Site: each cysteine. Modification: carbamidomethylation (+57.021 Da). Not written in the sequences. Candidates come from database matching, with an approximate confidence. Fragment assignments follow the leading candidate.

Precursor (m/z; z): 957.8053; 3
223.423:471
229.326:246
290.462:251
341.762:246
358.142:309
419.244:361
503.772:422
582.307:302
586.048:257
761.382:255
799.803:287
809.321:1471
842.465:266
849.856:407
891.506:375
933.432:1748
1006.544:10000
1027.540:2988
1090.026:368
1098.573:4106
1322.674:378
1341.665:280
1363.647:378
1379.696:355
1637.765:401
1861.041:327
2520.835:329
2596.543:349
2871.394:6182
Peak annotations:
* 358.142 = internal-PME
* 419.244 = y3
* 503.772 = b9^2+
* 582.307 = y4
* 842.465 = y6
* 891.506 = b8
* 933.432 = y16^2+
* 1006.544 = b9
* 1027.540 = y8
* 1090.026 = y19^2+
* 1098.573 = y9
* 1322.674 = y11
* 1379.696 = y12
* 1637.765 = y14
* 2871.394 = p
Rank 1: IRTGQHVVDPMEEGSHAANFLYMLR [90%]
Molecular formula: C125H195N37O37S2
Precursor error: -0.5 ppm
Bonds covered: 11 of 24
Taxon: Nitrososphaera viennensis

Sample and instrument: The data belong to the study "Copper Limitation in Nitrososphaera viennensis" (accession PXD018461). This sample is of Nitrososphaera viennensis EN76 origin. Protease: trypsin. Instrument of acquisition: Q Exactive Plus. Fragments with a clear isotope pattern were recalculated as singly charged ions.